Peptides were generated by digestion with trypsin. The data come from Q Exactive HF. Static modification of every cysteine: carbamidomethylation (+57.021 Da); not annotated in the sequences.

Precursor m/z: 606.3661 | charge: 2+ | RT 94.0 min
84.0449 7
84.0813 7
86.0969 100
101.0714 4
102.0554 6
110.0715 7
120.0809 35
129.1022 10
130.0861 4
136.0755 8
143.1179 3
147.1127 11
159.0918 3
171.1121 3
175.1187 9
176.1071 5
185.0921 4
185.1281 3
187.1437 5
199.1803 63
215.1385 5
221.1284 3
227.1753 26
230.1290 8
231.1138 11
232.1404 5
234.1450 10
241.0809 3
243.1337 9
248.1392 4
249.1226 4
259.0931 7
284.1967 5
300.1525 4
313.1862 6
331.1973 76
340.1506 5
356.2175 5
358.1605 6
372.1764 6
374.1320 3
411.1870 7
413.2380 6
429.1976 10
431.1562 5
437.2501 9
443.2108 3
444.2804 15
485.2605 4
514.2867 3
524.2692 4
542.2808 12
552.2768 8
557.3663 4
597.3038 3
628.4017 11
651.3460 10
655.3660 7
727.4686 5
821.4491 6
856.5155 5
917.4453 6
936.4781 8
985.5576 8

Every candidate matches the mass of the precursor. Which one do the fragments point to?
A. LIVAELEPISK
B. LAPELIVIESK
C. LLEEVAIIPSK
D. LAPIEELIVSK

Answer C: LLEEVAIIPSK. The b and y ions that match come to 5 for A, 3 for B, 13 for C and 3 for D.

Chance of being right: 99%
Peak labels:
- imm. E-H2O, 84.04
- imm. K-NH3, 84.08
- imm. L/I, 86.10
- imm. E, 102.06
- y1-H2O, 129.10
- y1-NH3, 130.09
- VA-CO internal, 143.12
- y1, 147.11
- VA internal, 171.11
- PS internal, 185.09
- AI internal, 185.13
- a2, 199.18
- LE-CO internal, 215.14
- b2, 227.18
- y2, 234.15
- EE-H2O internal, 241.08
- LE internal, 243.13
- EE internal, 259.09
- VAI internal, 284.20
- EVA internal, 300.15
- y3-H2O, 313.19
- y3, 331.20
- EEV-H2O internal, 340.15
- b3, 356.22
- EEV internal, 358.16
- LEE internal, 372.18
- EVAI internal, 413.24
- EEVA internal, 429.20
- y4, 444.28
- b4, 485.26
- y5, 557.37
- y6, 628.40
- b6, 655.37
- y7, 727.47
- y8, 856.52
- y9, 985.56